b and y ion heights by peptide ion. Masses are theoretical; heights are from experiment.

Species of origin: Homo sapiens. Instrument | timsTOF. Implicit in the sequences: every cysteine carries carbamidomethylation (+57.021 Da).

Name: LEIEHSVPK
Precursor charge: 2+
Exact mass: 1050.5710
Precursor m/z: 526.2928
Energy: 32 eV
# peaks
244.166 = 41 y2,
343.234 = 46 y3,
356.218 = 35 b3,
567.325 = 100 y5,
622.320 = 22 b5,
696.367 = 68 y6,
709.352 = 64 b6,
808.420 = 47 b7,
809.452 = 48 y7,
938.494 = 30 y8

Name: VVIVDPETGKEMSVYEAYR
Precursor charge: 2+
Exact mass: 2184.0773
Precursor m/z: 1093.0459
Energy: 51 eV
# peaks
199.144 = 49 b2,
312.228 = 100 b3,
411.297 = 98 b4,
526.324 = 28 b5,
701.325 = 39 y5,
887.426 = 15 y7,
1018.466 = 79 y8,
1147.509 = 47 y9

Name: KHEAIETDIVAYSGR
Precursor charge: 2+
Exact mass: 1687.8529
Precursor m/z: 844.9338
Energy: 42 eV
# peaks
266.161 = 66 b2,
395.204 = 54 b3,
466.241 = 55 b4,
579.325 = 61 b5,
652.341 = 71 y6,
708.367 = 28 b6,
765.425 = 100 y7,
880.452 = 38 y8,
924.442 = 97 b8,
981.500 = 92 y9,
1110.543 = 47 y10,
1207.632 = 60 b11,
1294.664 = 21 y12,
1423.706 = 41 y13

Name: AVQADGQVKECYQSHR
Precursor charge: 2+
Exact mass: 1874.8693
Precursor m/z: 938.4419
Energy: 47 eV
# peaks
299.171 = 100 b3,
370.208 = 59 b4,
399.210 = 60 y3,
485.235 = 56 b5,
542.257 = 76 b6,
670.315 = 97 b7,
769.384 = 51 b8,
850.362 = 50 y6,
979.405 = 40 y7,
1026.521 = 56 b10,
1107.500 = 19 y8,
1206.568 = 32 y9,
1334.627 = 8 y10

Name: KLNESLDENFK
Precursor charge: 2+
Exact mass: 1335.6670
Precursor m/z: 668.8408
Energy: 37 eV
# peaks
537.267 = 78 y4,
572.304 = 47 b5,
652.294 = 38 y5,
685.388 = 16 b6,
765.378 = 100 y6,
800.415 = 8 b7,
929.457 = 46 b8,
1208.579 = 25 y10

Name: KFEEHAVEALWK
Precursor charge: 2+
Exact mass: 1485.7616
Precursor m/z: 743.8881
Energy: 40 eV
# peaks
333.192 = 81 y2,
446.276 = 74 y3,
534.256 = 9 b4,
646.356 = 46 y5,
671.315 = 43 b5,
742.352 = 52 b6,
745.424 = 100 y6,
816.461 = 39 y7,
841.420 = 53 b7,
953.520 = 8 y8,
1082.563 = 42 y9,
1154.584 = 38 b10,
1340.663 = 47 b11

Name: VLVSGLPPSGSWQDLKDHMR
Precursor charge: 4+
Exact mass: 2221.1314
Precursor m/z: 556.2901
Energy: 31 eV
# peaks
306.159 = 81 y2,
443.218 = 91 y3,
558.245 = 63 y4,
569.366 = 58 b6,
686.340 = 47 y5,
730.341 = 100 y12++,
778.867 = 56 y13++,
827.394 = 59 y14++,
914.451 = 55 y7,
1042.510 = 23 y8,
1228.589 = 20 y9

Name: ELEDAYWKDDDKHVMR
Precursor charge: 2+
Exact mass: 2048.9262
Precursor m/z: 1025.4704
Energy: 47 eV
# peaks
306.159 = 49 y2,
542.287 = 90 y4,
558.241 = 99 b5,
670.382 = 73 y5,
721.304 = 62 b6,
785.409 = 100 y6,
900.436 = 12 y7,
907.383 = 40 b7,
1015.463 = 67 y8,
1143.557 = 32 y9